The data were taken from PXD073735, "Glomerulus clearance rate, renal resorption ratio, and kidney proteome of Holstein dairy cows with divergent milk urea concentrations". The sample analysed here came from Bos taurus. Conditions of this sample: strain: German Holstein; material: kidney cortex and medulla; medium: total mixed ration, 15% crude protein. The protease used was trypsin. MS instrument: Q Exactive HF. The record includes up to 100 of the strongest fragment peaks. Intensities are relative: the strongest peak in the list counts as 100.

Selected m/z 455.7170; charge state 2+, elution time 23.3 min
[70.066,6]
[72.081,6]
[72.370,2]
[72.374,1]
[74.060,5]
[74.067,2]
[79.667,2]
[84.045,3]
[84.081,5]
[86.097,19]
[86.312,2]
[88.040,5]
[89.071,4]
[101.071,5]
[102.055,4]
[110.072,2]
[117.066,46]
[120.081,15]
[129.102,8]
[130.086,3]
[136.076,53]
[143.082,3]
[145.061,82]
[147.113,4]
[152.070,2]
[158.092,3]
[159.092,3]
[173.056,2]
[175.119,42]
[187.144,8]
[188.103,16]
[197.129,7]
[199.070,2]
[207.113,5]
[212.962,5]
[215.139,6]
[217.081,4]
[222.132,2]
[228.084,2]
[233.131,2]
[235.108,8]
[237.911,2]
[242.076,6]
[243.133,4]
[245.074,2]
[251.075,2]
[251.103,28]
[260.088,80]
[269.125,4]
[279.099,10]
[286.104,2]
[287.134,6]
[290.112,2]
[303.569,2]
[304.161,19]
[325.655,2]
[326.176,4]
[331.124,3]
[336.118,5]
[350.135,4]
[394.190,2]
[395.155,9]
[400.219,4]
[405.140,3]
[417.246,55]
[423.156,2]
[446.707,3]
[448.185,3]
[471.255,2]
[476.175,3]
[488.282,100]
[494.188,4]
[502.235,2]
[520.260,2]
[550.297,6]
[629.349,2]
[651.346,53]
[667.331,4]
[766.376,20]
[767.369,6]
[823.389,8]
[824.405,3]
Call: SGDYALER
Match confidence: 99%
Chemical formula: C38H59N11O15
Calculated monoisotopic mass: 909.4192 Da
Share of listed intensity explained: 79%
Bond coverage: 7 of 7
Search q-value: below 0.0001
Source protein: Sarcosine dehydrogenase (SARDH, E1BB28)
Taxon: Bos taurus
Precursor neutral mass: 909.419 Da
Ion assignments: imm E-H2O at 84.045, imm L/I at 86.097, imm D at 88.040, imm E at 102.055, a2 at 117.066, imm Y at 136.076, b2 at 145.061, y1-NH3 at 158.092, int(GD) at 173.056, y1 at 175.119, int(YA-CO) at 207.113, int(LE-CO) at 215.139, int(YA) at 235.108, b3-H2O at 242.076, int(LE) at 243.133, int(DY-CO) at 251.103, b3 at 260.088, int(DY) at 279.099, y2-NH3 at 287.134, y2 at 304.161, y5(2+) at 326.176, int(GDY) at 336.118, int(DYA) at 350.135, y3-NH3 at 400.219, b4-H2O at 405.140, y3 at 417.246, prec-H2O(2+) at 446.707, y4-NH3 at 471.255, b5-H2O at 476.175, y4 at 488.282, b5 at 494.188, y5 at 651.346, y6 at 766.376, y7 at 823.389